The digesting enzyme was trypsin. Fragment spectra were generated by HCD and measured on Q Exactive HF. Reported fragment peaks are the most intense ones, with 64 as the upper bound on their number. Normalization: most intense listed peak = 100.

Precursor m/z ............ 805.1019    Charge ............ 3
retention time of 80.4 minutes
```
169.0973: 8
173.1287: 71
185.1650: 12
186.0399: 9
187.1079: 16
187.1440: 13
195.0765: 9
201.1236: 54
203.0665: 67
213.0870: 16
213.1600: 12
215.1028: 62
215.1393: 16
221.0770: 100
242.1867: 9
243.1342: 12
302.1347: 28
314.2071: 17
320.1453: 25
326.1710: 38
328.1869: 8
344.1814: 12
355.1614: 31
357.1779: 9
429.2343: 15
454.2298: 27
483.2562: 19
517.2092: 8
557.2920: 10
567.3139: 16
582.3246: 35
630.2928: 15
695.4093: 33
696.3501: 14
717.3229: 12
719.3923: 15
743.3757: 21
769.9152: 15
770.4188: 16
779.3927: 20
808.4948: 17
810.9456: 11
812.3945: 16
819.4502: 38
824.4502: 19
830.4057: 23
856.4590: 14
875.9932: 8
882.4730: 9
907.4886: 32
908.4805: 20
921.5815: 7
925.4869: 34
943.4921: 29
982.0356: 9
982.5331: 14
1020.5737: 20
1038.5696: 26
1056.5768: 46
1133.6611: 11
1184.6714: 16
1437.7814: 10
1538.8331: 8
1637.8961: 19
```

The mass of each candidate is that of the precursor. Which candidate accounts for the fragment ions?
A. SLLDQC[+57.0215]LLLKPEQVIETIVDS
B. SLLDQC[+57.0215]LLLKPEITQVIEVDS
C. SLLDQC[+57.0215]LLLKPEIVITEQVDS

Candidate A, SLLDQC[+57.0215]LLLKPEQVIETIVDS.

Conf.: 0.99
Assignments: 173.1287 -> a2, 185.1650 -> int(VI-CO), 187.1079 -> int(VD-CO), 187.1440 -> int(TI-CO), 201.1236 -> b2, 203.0665 -> y2-H2O, 213.1600 -> int(VI), 215.1028 -> int(VD), 215.1393 -> int(TI), 221.0770 -> y2, 242.1867 -> int(LK), 243.1342 -> int(IE), 302.1347 -> y3-H2O, 314.2071 -> b3, 320.1453 -> y3, 326.1710 -> int(IET-H2O), 328.1869 -> int(IVD), 344.1814 -> int(IET), 355.1614 -> int(PEQ), 357.1779 -> int(LDQ), 429.2343 -> b4, 454.2298 -> int(PEQV), 483.2562 -> int(KPEQ), 517.2092 -> int(LDQC[+57.0215]), 557.2920 -> b5, 567.3139 -> int(PEQVI), 717.3229 -> b6, 769.9152 -> b13^2, 770.4188 -> b13^2 M+1, 812.3945 -> b7-H2O, 819.4502 -> b14^2, 830.4057 -> b7, 875.9932 -> b15^2, 925.4869 -> b8-H2O, 943.4921 -> b8, 982.0356 -> b17-H2O^2, 982.5331 -> b17-NH3^2, 1038.5696 -> b9-H2O, 1056.5768 -> b9, 1184.6714 -> b10, 1538.8331 -> b13, 1637.8961 -> b14